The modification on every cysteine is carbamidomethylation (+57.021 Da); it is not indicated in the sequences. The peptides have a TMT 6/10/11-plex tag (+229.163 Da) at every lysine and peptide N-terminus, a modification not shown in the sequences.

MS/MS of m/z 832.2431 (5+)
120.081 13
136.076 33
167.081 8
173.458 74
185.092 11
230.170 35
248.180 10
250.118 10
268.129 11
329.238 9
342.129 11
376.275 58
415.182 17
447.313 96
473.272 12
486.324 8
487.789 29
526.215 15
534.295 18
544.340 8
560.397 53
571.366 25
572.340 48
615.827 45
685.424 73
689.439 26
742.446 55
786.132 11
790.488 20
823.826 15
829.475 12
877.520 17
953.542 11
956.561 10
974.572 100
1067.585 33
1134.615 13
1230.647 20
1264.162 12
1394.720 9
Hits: {"GWVLGPNNYYSFASQQQKPEDTTIPSTELAK": 0.99}
PTMs: only the fixed ones
Formula: C180[13C]12H293N42[15N]3O57
Calculated monoisotopic mass: 4156.1726 Da
Precursor mass error: +1.6 ppm
Bond coverage: 15 of 30
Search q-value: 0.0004
Protein: 26S proteasome non-ATPase regulatory subunit 8 (PSMD8, P48556)
Organism: Homo sapiens
Precursor neutral mass: 4156.179 Da
Order taken from the database: G1-W2, P6-N7, Y10-K18, P19-I24
Peak identities: 120.081: imm F; 136.076: imm Y; 167.081: int(PS-H2O); 185.092: int(PS); 230.170: cleaved tag; 342.129: int(PED); 376.275: y1; 415.182: int(PSTE); 447.313: y2; 473.272: b2; 486.324: int(QK); 487.789: y7++; 560.397: y3; 572.340: b3; 685.424: b4; 689.439: y4; 742.446: b5; 790.488: y5; 877.520: y6; 953.542: b7; 956.561: y7-H2O; 974.572: y7; 1067.585: b8; 1230.647: b9; 1264.162: b18++

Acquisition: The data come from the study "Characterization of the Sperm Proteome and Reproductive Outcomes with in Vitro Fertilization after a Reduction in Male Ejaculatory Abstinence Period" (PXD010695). This one is from Homo sapiens. Conditions of this sample: material: sperm from semen; clinical group: normal. Cleavage enzyme: trypsin. The measurements used Orbitrap Fusion as the mass spectrometer and HCD for fragmentation.